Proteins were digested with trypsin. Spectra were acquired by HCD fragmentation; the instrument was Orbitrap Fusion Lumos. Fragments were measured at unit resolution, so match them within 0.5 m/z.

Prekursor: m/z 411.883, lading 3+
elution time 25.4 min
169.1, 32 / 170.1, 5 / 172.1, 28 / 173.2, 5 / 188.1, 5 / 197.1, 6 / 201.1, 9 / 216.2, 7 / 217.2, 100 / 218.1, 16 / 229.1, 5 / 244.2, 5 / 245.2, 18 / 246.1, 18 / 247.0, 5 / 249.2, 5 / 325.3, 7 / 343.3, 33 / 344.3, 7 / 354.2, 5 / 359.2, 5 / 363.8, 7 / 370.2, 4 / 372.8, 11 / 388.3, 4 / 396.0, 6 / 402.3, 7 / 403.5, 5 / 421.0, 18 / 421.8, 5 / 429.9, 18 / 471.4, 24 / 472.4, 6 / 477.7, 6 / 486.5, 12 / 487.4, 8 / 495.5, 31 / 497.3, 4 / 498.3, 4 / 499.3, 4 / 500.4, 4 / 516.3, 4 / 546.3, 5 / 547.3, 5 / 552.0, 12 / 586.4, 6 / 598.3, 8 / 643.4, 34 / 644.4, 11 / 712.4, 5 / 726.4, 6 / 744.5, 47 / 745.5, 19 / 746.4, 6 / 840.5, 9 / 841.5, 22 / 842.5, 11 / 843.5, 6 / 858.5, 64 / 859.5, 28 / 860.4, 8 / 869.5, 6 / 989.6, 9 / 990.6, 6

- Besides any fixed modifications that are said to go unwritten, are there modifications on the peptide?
  No modification to report.

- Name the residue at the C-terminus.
  K = lysine.

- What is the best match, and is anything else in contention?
  #1 FNIGGGQADRAK - 0.99

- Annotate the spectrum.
  y2-NH3 at 201.1; b2-H2O at 244.2; y4-H2O or b5-H2O at 471.4; b6 at 546.3; y9-H2O at 841.5; y9-H2O isotope at 842.5

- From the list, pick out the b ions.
  b6.

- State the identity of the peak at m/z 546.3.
  The m/z 546.3 peak is b6, meaning the first 6 residues (FNIGGG), charge 1+.